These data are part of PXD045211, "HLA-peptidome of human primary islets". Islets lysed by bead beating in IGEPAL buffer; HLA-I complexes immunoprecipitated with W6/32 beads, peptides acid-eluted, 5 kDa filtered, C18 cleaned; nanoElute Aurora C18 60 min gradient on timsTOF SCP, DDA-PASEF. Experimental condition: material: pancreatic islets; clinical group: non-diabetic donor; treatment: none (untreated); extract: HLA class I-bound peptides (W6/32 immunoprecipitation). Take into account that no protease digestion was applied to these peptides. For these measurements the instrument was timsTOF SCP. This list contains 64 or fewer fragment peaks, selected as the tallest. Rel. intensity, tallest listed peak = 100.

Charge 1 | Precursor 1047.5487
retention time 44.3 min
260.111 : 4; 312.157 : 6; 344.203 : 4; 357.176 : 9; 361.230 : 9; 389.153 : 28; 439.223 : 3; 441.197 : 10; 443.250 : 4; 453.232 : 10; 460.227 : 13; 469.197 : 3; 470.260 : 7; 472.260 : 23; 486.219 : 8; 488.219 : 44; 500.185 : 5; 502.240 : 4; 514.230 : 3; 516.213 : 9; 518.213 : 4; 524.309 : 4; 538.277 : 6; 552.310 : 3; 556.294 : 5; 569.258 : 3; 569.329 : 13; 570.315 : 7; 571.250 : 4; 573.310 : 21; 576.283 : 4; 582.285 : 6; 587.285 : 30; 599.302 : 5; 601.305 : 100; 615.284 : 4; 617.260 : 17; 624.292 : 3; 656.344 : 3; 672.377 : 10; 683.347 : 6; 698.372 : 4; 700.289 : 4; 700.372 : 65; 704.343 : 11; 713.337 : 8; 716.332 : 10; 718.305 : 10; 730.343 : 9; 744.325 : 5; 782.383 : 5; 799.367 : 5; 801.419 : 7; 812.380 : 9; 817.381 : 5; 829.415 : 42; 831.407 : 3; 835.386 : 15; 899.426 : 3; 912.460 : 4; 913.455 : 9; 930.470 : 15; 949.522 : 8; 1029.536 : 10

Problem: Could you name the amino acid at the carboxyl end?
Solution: Valine (V)

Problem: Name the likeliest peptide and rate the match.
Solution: IVMQEVETV
P(correct): 99%

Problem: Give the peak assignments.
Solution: 601.305 b5, 700.372 b6, 488.219 internal VMQE, 829.415 b7, 389.153 internal MQE, 472.260 b4, 573.310 a5, 835.386 y7, 930.470 b8, 704.343 y6, 672.377 a6, 1029.536 precursor-H2O, 913.455 b8-NH3, 357.176 internal QEV, 812.380 b7-NH3, 486.219 internal QEVE, 801.419 a7, 683.347 b6-NH3, 817.381 y7-H2O, 344.203 b3, 260.111 internal MQ, 576.283 y5, 912.460 b8-H2O